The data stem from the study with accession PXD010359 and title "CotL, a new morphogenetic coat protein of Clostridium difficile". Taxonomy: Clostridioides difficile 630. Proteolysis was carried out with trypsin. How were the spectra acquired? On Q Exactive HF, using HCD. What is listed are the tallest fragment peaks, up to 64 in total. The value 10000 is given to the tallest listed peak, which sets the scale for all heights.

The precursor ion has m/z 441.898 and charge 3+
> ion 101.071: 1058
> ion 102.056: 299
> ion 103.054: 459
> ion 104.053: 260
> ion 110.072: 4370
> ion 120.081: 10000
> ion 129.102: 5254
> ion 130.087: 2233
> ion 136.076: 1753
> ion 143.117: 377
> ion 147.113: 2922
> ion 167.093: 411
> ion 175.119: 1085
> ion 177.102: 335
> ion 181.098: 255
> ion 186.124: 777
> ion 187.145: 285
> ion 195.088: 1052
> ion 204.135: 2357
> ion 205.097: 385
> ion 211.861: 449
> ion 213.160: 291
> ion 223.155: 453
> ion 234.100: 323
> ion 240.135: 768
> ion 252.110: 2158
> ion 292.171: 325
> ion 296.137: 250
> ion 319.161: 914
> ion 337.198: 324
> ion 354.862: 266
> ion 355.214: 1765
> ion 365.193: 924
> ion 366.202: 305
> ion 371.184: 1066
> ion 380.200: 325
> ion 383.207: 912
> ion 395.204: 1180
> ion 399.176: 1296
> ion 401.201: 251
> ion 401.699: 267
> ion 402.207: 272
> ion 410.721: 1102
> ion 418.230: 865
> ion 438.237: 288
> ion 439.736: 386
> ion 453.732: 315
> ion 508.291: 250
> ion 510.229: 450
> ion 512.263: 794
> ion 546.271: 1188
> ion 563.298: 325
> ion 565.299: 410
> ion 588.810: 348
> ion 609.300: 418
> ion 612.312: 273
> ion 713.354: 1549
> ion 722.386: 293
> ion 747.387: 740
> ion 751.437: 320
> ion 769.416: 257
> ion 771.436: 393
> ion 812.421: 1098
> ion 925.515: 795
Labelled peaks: 147.113 [y1 +K]; 204.135 [y2 +G]; 319.161 [y3 +D]; 418.230 [y4 +V]; 612.312 [y6 +GH]; 713.354 [y7 +T]; 812.421 [y8 +V]; 925.515 [y9 +I]; 354.862 [y10+++ +H]; 588.810 [y12++ +GG]; 205.097 [b2 +FG]; 399.176 [b4 +GH]; 512.263 [b5 +I]; 453.732 [b9++]; 129.102 [y1-H2O]; 130.087 [y1-NH3]; 186.124 [y2-H2O]; 401.201 [y4-NH3]; 177.102 [a2]; 371.184 [a4]; 167.093 [int GH-CO]; 195.088 [int GH]; 213.160 [int IV]; 252.110 [int GGH]; 296.137 [int TGH]; 365.193 [int GGHI]; 395.204 [int VTGH]; 110.072 [H immonium]; 120.081 [F immonium]
Peptide: FGGHIVTGHVDGK (high, 99%)
Mods: none | Molecular formula: C59H90N18O17 | Calculated mass: 1322.6731 Da | Bonds covered: 11 of 12 | Protein's organism: Clostridioides difficile | Precursor neutral mass: 1322.672 Da | Residues whose order the peaks leave open: G8-H9